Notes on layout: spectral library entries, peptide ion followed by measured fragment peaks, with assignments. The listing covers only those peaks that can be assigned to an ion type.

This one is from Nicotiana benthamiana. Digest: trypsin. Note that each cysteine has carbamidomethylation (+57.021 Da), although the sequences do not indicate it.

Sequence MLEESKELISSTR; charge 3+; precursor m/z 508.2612
{450.228, 10000} <y(4)+>
{696.373, 8799} <y(12)++>
{639.829, 5322} <y(11)++>
{847.384, 3889} <b(7)+>
{676.405, 3667} <y(6)+>
{805.432, 3589} <y(7)+>
{575.307, 2333} <y(10)++>
{563.305, 2156} <y(5)+>
{510.798, 1466} <y(9)++>
{566.794, 1055} <y(10)-NH3++>
{700.325, 989} <b(6)-H2O+>
Est. probability: 99%